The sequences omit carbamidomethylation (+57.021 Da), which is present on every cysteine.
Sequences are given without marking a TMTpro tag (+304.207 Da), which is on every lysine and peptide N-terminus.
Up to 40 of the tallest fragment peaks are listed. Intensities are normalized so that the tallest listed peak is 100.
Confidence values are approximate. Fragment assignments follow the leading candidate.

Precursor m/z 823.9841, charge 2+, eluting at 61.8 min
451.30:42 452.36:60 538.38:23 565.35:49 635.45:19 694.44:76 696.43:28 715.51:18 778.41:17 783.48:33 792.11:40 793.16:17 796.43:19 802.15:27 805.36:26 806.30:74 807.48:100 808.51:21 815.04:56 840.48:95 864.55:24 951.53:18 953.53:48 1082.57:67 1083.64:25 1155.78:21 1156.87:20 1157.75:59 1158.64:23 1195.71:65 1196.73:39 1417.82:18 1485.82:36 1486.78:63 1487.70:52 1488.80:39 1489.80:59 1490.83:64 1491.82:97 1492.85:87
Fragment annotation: 451.30: y1; 452.36: b1; 538.38: y2; 565.35: b2; 694.44: b3; 696.43: y4; 783.48: y5; 807.48: b4; 808.51: b4 iso1; 815.04: p-H2O²⁺; 840.48: y6; 864.55: b5; 951.53: b6; 953.53: y7; 1082.57: y8; 1083.64: y8 iso1; 1195.71: y9
Likeliest peptide: FIEIGSGTSK - 99%
Modified residues: only the fixed ones | Molecular formula: C62[13C]14H125N13[15N]4O22 | Precursor error: +0.0 ppm | Intensity explained: 47% | Cleavages seen: 8 of 9 | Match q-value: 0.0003 | From protein: RISC-loading complex subunit TARBP2 (TARBP2, Q15633) | Protein positions: 201-210 | Organism: Homo sapiens | Observed mass: 1645.954 Da | Residues whose order the peaks leave open: G7-T8

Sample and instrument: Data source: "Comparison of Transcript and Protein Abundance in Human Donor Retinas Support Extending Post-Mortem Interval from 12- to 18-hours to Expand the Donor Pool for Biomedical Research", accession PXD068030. Species of origin: Homo sapiens. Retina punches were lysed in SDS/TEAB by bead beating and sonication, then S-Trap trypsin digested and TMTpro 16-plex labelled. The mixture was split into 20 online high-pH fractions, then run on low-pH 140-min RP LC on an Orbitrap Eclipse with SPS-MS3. The sample: material: retina (macular punch inferior to fovea); mixed in multiplex: post-mortem interval 12 h and 18 h, 7 donors; fraction: high pH fraction 32% acetonitrile. The peptides come from proteins digested with trypsin. Instrument: Orbitrap Eclipse (fragmentation by CID). Fragment masses are of low resolution, good to about 0.5 m/z.